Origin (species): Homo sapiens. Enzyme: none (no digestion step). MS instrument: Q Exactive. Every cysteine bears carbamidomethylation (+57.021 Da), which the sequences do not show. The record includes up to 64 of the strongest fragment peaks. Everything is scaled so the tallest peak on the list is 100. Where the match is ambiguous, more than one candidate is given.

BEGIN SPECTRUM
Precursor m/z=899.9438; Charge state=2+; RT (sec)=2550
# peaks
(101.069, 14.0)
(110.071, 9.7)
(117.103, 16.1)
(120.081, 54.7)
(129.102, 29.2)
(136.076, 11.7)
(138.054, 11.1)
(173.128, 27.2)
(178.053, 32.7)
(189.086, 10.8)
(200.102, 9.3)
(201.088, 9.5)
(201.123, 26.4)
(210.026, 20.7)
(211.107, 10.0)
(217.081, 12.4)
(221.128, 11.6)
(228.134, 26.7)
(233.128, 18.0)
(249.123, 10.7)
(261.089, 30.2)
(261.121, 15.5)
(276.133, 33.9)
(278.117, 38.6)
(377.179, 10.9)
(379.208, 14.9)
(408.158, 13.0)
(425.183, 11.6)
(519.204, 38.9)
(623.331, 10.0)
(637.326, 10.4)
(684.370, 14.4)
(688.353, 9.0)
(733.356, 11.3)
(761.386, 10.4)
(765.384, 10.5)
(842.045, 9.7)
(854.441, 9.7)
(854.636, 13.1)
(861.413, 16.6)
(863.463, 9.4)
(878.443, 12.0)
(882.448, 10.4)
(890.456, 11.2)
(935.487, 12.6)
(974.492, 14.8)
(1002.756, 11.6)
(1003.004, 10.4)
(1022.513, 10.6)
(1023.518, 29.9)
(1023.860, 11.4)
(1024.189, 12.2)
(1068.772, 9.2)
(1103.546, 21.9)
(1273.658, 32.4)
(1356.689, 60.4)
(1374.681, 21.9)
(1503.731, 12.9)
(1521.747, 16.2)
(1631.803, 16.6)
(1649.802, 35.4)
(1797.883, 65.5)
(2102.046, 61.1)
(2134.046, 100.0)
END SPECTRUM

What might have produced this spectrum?
(-17.03)-QEKLNHQLEGLTFQM 0.99

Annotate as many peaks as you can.
101.069 (imm(Q)), 110.071 (imm(H)), 120.081 (imm(F)), 261.089 (y2-NH3), 278.117 (y2), 377.179 (int TFQ), 379.208 (int HQL), 408.158 (y3-NH3), 425.183 (y3), 637.326 (b11++), 733.356 (b6), 761.386 (b13++), 861.413 (b7), 974.492 (b8), 1103.546 (b9), 1273.658 (b11), 1356.689 (b12-H2O), 1374.681 (b12), 1503.731 (b13-H2O), 1521.747 (b13), 1631.803 (b14-H2O), 1649.802 (b14)

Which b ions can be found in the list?
b6, b7, b8, b9, b11, b12, b13 and b14.

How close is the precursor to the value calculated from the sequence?
Calculated m/z: 899.9433; error: +0.6 ppm.

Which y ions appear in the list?
y2 and y3.